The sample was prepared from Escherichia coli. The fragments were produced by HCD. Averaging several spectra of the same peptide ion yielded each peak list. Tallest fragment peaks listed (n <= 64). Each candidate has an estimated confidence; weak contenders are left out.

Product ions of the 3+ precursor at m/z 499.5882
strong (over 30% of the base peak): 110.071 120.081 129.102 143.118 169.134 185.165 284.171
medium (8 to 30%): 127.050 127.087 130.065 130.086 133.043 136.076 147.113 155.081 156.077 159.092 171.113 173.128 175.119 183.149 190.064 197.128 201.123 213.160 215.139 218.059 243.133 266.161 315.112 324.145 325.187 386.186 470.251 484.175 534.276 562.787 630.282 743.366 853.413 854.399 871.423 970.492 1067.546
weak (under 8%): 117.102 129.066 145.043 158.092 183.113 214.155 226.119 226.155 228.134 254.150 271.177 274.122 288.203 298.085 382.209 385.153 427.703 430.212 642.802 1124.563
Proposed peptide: LVC[+57.0215]GPVQIC[+57.0215]WHK
Estimated probability: 0.99
Formula: C67H105N19O16S2
Cleavages seen: 10 of 11
Order not fixed by the main ion series: L1-V2
Peak annotations:
ion	m/z
a2	185.165
immonium H	110.071
int(PV-CO)	169.134
y1-H2O	129.102
y2	284.171
y1	147.113
y4	630.282
immonium C(cam)	133.043
y5	743.366
int(C[+57.0215]GP)	315.112
y6-NH3	854.399
y1-NH3	130.086
y2-H2O	266.161
int(GP)	155.081
y6	871.423
int(C[+57.0215]G)	218.059
b2	213.160
int(PV)	197.128
int(GP-CO)	127.087
int(PVQ)	325.187
y8++	534.276
y3	470.251
immonium W	159.092
int(WH)	324.145
y8	1067.546
int(C[+57.0215]G-CO)	190.064
y9++	562.787
y7	970.492
int(C[+57.0215]WH)	484.175
int(IC[+57.0215])	274.122
y10++	642.802
int(GPV)	254.150
b4	430.212
y9	1124.563
int(GPVQ)	382.209
int(VQ)	228.134
y6-NH3++	427.703